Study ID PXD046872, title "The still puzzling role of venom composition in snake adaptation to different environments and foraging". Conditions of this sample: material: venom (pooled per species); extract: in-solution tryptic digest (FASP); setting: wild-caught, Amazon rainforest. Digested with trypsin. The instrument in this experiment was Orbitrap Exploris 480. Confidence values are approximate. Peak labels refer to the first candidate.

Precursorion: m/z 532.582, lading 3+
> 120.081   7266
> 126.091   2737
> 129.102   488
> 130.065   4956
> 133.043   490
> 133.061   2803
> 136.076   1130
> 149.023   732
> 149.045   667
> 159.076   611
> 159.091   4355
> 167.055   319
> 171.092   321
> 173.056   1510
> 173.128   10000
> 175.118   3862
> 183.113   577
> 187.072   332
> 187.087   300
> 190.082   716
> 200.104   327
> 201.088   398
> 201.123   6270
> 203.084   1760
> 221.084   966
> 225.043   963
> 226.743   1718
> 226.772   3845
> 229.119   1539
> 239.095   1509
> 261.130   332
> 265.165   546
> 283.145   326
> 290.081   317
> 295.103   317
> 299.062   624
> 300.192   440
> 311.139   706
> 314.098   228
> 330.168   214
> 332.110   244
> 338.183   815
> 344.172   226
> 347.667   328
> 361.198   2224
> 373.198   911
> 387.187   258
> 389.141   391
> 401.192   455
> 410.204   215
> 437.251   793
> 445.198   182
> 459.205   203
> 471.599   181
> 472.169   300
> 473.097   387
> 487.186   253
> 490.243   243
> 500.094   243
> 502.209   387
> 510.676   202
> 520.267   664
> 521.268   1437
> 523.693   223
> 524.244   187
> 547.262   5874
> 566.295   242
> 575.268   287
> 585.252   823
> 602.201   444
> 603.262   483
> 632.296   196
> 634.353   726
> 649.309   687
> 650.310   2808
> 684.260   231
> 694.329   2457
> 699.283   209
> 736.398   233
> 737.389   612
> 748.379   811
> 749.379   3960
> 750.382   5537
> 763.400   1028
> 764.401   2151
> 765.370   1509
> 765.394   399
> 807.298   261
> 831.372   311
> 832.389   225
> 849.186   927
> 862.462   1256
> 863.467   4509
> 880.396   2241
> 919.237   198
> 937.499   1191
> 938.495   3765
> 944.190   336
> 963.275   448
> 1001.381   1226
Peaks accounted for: 175.118 (y1); 361.198 (y2); 490.243 (y3); 547.262 (y4); 694.329 (y5); 347.667 (y5^2+); 765.370 (y6); 880.396 (y7); 201.123 (b2); 387.187 (b4); 502.209 (b5); 603.262 (b6); 831.372 (b8); 344.172 (y2-NH3); 183.113 (b2-H2O); 585.252 (b6-H2O); 173.128 (a2); 575.268 (a6); 314.098 (int(DDT-H2O)); 330.168 (int(DTL)); 332.110 (int(DDT)); 120.081 (immonium F); 159.091 (immonium W)
Assignment: LSADDTLDAFGEWR, 0.99
Modifications: none | Matched intensity: 40% | Backbone bonds with an ion: 11 of 13 | From protein: BATXSVMPII5 (A0A1L8D675) | Specificity: one end was not made by the enzyme | Residues the ladder does not order: L1-S2, A3-D4